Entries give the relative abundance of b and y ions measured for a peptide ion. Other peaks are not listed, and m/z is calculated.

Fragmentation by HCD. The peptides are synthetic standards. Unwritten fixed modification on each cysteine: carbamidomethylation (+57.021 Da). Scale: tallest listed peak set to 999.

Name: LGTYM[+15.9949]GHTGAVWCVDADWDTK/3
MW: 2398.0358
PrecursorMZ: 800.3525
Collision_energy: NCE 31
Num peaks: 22
147.113 999 y1
171.113 281 b2
182.097 10 y3++
248.160 358 y2
272.160 261 b3
363.187 162 y3
425.682 10 y7++
435.224 65 b4
475.217 16 y8++
549.267 235 y4
582.259 42 b5
639.281 17 b6
735.331 91 y6
776.340 72 b7
850.358 556 y7
909.399 62 y16++
934.409 90 b9
949.426 390 y8
1005.446 133 b10
1018.935 48 b18++
1104.514 282 b11
1290.594 10 b12

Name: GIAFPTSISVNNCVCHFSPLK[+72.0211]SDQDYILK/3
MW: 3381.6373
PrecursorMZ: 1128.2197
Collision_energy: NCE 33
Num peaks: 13
147.113 227 y1
171.113 948 b2
242.150 999 b3
260.197 214 y2
373.281 79 y3
536.344 159 y4
779.430 124 y6
981.489 161 y8
1148.541 60 y18++
1181.605 77 y9
1391.742 139 y11
1478.774 124 y12
1625.842 57 y13

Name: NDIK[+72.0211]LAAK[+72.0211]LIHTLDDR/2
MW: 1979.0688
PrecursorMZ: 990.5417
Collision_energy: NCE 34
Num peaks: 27
175.119 392 y1
230.077 607 b2
290.146 628 y2
343.161 662 b3
405.173 82 y3
518.257 106 y4
543.277 557 b4
619.305 244 y5
656.361 109 b5
662.865 31 y11++
719.407 48 y12++
727.398 117 b6
756.363 573 y6
798.436 53 b7
819.465 56 y13++
869.448 399 y7
876.007 30 y14++
982.532 493 y8
998.552 61 b8
1111.636 29 b9
1182.648 375 y9
1253.685 651 y10
1324.722 999 y11
1361.779 26 b11
1437.806 569 y12
1637.922 225 y13
1690.937 32 b14